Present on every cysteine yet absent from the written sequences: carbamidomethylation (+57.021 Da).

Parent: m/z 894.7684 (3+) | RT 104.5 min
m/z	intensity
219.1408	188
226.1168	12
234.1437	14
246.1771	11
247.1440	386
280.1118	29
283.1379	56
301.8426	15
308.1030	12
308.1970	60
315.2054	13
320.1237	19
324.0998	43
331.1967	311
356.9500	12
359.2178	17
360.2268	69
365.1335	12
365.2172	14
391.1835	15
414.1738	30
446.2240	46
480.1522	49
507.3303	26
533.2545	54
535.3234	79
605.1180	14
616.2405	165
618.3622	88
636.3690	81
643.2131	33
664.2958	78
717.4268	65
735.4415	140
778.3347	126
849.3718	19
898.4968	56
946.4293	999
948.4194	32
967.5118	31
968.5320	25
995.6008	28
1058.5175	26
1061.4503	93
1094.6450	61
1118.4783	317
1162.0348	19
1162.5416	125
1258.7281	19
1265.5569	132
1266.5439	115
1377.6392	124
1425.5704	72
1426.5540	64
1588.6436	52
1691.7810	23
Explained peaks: 234.1437 y2+ | 331.1967 y3+ | 446.2240 y4+ | 533.2545 y5+ | 664.2958 y6+ | 778.3347 y7+ | 849.3718 y8+ | 946.4293 y9+ | 1061.4503 y10+ | 1118.4783 y11+ | 1265.5569 y12+ | 1425.5704 y13+ | 1588.6436 y14+ | 1162.0348 y22++ | 247.1440 b2+ | 360.2268 b3+ | 995.6008 b10+ | 1094.6450 b11+ | 280.1118 internal-CF-CO | 283.1379 internal-PAN | 308.1030 internal-CF | 308.1970 internal-LPP | 320.1237 internal-FGD | 324.0998 internal-YC | 365.2172 internal-PPIG | 480.1522 internal-CFGD | 535.3234 internal-PPIGGL | 616.2405 internal-PANMSD
Candidate: VFLPPIGGLTVYCFGDPANMSDPSK (99%)
Elemental formula: C122H184N28O36S2
Calculated monoisotopic mass: 2681.2869 Da
Mass error: -1.3 ppm
Cleavages seen: 16 of 24
Taxon: Sordaria macrospora
Neutral mass: 2681.283 Da

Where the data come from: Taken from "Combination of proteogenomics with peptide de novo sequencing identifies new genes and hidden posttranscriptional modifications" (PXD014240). Source organism: Sordaria macrospora. The sample: strain: R19027 (wild type); genotype: wild type; genome: PRJNA391581; material: mycelium; time: 7 days; medium: BMM liquid medium; method: trypsin digestion, pH 8. Digest: trypsin.